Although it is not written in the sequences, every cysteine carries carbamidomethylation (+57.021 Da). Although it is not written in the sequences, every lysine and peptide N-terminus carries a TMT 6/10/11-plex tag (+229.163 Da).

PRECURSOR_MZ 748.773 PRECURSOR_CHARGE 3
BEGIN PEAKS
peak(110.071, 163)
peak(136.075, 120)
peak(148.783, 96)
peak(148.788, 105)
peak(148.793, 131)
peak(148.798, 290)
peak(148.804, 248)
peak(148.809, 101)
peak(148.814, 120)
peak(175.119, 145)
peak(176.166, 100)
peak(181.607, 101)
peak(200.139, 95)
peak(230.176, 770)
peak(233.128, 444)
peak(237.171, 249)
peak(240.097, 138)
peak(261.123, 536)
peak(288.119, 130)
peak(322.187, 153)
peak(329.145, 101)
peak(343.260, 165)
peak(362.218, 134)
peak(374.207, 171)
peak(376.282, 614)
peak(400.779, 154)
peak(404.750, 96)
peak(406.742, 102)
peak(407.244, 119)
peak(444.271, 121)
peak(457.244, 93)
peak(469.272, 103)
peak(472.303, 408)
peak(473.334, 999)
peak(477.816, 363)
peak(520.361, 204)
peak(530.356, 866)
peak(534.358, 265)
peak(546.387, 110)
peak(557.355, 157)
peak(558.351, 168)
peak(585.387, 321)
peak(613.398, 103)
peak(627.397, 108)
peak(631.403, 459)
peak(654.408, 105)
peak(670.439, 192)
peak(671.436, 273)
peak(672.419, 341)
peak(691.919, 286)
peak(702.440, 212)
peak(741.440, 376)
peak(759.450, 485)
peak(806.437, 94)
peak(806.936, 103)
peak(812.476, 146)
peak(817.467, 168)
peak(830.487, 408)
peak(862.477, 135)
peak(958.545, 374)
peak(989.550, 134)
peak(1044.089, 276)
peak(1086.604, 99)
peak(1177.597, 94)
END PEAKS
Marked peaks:
- y1, 175.119
- b3++, 400.779
- b5++, 477.816
- b6++, 534.358
- b7++, 627.397
- b8++, 691.919
- y8, 862.477
- y15++, 958.545
- y10, 1177.597
Match: VKNPGLWELPFGTTAR, 90%
Modifications: only the fixed ones | Chemical formula: C99[13C]8H168N24[15N]2O26 | Calculated mass: 2243.2832 Da | Matched intensity: 13% | Protein match: NADH-quinone oxidoreductase subunit F (nuoF, P31979) | Residues: 256-271 | Measured neutral mass: 2243.297 Da | Residues whose order the peaks leave open: K2-N3, P4-G5, L9-A15

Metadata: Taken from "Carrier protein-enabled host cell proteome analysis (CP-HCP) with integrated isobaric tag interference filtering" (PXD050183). Biological source: Escherichia coli. Protein digestion was performed with trypsin. Instrument used: Orbitrap Fusion. Fragmentation used: HCD.